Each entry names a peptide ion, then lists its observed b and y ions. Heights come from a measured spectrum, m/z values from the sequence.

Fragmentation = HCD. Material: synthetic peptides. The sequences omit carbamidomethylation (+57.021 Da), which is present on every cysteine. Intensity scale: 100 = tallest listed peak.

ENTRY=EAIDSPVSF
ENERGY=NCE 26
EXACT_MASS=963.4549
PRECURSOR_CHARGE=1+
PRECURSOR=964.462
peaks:
253.118:5% = y(2)
314.171:4% = b(3)
429.198:8% = b(4)
449.239:100% = y(4)
516.230:19% = b(5)
536.271:20% = y(5)
651.298:6% = y(6)
712.351:21% = b(7)
764.383:5% = y(7)
799.383:19% = b(8)

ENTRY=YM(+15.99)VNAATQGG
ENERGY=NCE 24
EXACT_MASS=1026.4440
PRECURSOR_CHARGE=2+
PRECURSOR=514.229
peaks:
133.061:47% = y(2)
261.119:48% = y(3)
311.106:31% = b(2)
362.167:36% = y(4)
410.174:19% = b(3)
595.254:47% = b(5)
666.292:100% = b(6)
767.339:31% = b(7)
895.398:16% = b(8)

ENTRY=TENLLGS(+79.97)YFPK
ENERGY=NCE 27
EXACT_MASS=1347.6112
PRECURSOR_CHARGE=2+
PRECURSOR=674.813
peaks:
147.113:25% = y(1)
231.098:97% = b(2)
244.166:65% = y(2)
345.140:100% = b(3)
391.234:15% = y(3)
458.225:64% = b(4)
554.297:22% = y(4)
571.309:28% = b(5)
778.317:61% = y(6)
891.401:96% = y(7)
1004.485:38% = y(8)
1118.528:68% = y(9)

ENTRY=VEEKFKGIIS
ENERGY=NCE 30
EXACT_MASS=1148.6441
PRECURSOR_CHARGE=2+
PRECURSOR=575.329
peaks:
106.050:11% = y(1)
219.134:53% = y(2)
229.118:100% = b(2)
358.161:16% = b(3)
461.274:32% = y(8)²⁺
466.266:26% = b(8)²⁺
486.256:5% = b(4)
517.334:11% = y(5)
522.808:53% = b(9)²⁺
525.795:26% = y(9)²⁺
633.324:11% = b(5)
664.403:21% = y(6)
761.419:11% = b(6)
792.498:21% = y(7)
818.441:11% = b(7)
921.540:37% = y(8)
931.525:53% = b(8)
1050.583:11% = y(9)

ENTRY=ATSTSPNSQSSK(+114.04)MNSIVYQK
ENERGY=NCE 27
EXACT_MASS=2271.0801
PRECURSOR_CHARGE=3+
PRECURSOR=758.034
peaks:
147.113:4% = y(1)
173.092:15% = b(2)
275.171:5% = y(2)
438.235:16% = y(3)
448.204:3% = b(5)
537.303:11% = y(4)
699.856:5% = y(11)²⁺
737.419:7% = y(6)
807.401:9% = y(13)²⁺
851.462:11% = y(7)
864.423:5% = y(14)²⁺
912.949:100% = y(15)²⁺
956.465:46% = y(16)²⁺
982.503:13% = y(8)
1006.989:22% = y(17)²⁺
1050.505:49% = y(18)²⁺
1101.029:4% = y(19)²⁺
1398.705:8% = y(11)

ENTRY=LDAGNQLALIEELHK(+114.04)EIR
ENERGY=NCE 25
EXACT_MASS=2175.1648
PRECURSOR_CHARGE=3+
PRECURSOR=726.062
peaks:
175.119:5% = y(1)
229.118:44% = b(2)
288.203:6% = y(2)
300.155:12% = b(3)
357.177:4% = b(4)
417.246:3% = y(3)
471.220:7% = b(5)
584.309:5% = y(8)²⁺
599.278:6% = b(6)
640.852:16% = y(9)²⁺
659.383:4% = y(4)
697.394:24% = y(10)²⁺
712.362:3% = b(7)
732.912:74% = y(11)²⁺
783.400:5% = b(8)
789.454:59% = y(12)²⁺
796.442:11% = y(5)
853.483:42% = y(13)²⁺
896.484:4% = b(9)
909.526:3% = y(6)
910.505:27% = y(14)²⁺
939.016:61% = y(15)²⁺
944.992:4% = b(16)²⁺
974.534:100% = y(16)²⁺
1032.048:57% = y(17)²⁺
1038.569:3% = y(7)
1167.612:7% = y(8)
1280.696:4% = y(9)
1393.780:3% = y(10)